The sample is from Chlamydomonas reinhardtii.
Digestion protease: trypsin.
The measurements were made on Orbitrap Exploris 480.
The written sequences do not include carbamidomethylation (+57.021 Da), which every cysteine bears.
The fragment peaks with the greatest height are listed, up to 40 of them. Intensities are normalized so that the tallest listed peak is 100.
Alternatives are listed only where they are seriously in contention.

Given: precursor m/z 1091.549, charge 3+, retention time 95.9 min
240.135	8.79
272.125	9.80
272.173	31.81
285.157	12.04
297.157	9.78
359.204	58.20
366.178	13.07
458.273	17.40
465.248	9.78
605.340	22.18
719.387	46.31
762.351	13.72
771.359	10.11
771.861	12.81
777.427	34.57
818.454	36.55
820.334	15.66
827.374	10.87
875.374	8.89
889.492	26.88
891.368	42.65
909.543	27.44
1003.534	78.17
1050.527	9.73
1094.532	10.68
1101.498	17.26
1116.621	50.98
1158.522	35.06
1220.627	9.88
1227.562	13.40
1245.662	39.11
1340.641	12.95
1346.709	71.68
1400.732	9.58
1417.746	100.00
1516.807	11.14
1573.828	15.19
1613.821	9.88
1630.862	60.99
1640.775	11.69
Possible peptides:
* AAEYMTHAPLGSLNSVGGVATEINAVNFVSPR, probability 99%
Elemental formula: C143H226N40O46S
Calculated mass: 3271.6296 Da
Bonds covered: 17 of 31
Protein match: Photosystem II CP43 reaction center protein (psbC, P10898)
Position in protein: 380-411
Taxon: Chlamydomonas reinhardtii
Neutral mass: 3271.625 Da
Ion assignments: 272.173 [y2 +PR], 359.204 [y3 +S], 458.273 [y4 +V], 605.340 [y5 +F], 719.387 [y6 +N], 818.454 [y7 +V], 889.492 [y8 +A], 1003.534 [y9 +N], 1116.621 [y10 +I], 1245.662 [y11 +E], 1346.709 [y12 +T], 1417.746 [y13 +A], 1516.807 [y14 +V], 1573.828 [y15 +G], 1630.862 [y16 +G], 272.125 [b3 +AAE], 875.374 [b8], 1400.732 [y13-NH3], 1613.821 [y16-NH3], 285.157 [internal NAV]